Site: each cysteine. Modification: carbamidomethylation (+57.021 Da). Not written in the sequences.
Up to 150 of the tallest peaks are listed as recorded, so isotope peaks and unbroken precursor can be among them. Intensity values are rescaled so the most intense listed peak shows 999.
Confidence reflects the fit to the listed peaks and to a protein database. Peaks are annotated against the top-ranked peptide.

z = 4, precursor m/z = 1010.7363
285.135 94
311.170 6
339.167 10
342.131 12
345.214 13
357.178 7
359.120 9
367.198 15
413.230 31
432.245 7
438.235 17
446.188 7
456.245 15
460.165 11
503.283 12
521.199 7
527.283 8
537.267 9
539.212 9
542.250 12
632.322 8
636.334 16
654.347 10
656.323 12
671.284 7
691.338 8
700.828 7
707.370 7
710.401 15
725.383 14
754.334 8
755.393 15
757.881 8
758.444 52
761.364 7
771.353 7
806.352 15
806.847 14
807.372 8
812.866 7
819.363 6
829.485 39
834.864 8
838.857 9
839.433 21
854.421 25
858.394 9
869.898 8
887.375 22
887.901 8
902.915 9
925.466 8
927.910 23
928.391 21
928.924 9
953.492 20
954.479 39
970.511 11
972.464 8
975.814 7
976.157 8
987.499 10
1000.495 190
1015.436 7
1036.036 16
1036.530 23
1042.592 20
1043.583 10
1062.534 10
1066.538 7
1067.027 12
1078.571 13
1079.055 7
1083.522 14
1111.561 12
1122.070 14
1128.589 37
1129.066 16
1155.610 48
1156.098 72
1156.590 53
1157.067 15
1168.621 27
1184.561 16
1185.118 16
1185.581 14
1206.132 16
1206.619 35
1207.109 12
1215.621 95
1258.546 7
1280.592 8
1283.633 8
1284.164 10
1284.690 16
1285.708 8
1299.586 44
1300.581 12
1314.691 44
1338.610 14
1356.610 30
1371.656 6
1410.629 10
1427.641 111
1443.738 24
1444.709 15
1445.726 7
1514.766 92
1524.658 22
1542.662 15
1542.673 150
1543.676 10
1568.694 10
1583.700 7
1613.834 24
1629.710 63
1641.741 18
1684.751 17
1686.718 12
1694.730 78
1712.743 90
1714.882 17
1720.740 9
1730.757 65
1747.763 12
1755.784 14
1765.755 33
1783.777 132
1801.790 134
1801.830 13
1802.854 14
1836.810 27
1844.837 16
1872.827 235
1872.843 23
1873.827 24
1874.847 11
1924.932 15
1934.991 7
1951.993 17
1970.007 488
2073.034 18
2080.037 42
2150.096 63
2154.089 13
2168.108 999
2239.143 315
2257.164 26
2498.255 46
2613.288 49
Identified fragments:
345.214: y3 +TPK
432.245: y4 +S
503.283: y5 +A
632.322: y6 +E
761.364: y7 +E
1000.495: y10 +PAA
1128.589: y11 +K
1215.621: y12 +S
1314.691: y13 +V
1443.738: y14 +E
1514.766: y15 +A
757.881: y15^2+
1613.834: y16 +V
1714.882: y17 +T
1970.007: y20 +PAS
1036.036: y21^2+ +T
2168.108: y22 +P
2239.143: y23 +A
1155.610: y24^2+ +A
1206.132: y25^2+ +T
2498.255: y26 +S
2613.288: y27 +D
285.135: b2 +FH
413.230: b3 +K
710.401: b6 +PTV
839.433: b7 +E
954.479: b8 +D
1083.522: b9 +E
1184.561: b10 +T
1299.586: b11 +D
1356.610: b12 +G
1427.641: b13 +A
1542.673: b14 +D
1629.710: b15 +S
1730.757: b16 +T
1801.790: b17 +A
1872.827: b18 +A
1111.561: y11-NH3
1951.993: y20-H2O
2150.096: y22-H2O
1338.610: b12-H2O
1410.629: b13-NH3
1524.658: b14-H2O
806.352: b15-H2O^2+
1712.743: b16-H2O
1783.777: b17-H2O
927.910: b18-H2O^2+
1844.837: a18
357.178: internal TPAS
359.120: internal DGAD
367.198: internal APTP
456.245: internal PASTV
527.283: internal PASTVA
542.250: internal PTVED
671.284: internal PTVEDE
806.847: b15-H2O^2+ 13C
1036.530: y21^2+ 13C
1300.581: b11 13C
1543.676: b14 13C
1873.827: b18 13C
Best hit: FHKPTVEDETDGADSTAAPTPASTVAEVSKPAAEEASTPK
ID confidence: 99%
Other candidates: -
Modifications: none; Molecular formula: C172H271N45O67; Calculated mass: 4038.9182 Da; Precursor mass error: -0.5 ppm; Intensity explained: 75%; Bonds covered: 30 of 39; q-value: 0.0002; Measured neutral mass: 4038.916 Da

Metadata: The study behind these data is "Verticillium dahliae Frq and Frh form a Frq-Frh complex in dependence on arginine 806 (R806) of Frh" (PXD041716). Sample origin: Verticillium dahliae JR2. Experimental condition: strain: JR2; material: mycelium; medium: simulated xylem medium; time: 2 days; extract: GFP pull-down eluate. Digestion of the proteins employed trypsin. Data acquired on Q Exactive HF. Processing: isotope clusters collapsed and converted to charge 1; other peaks left as measured.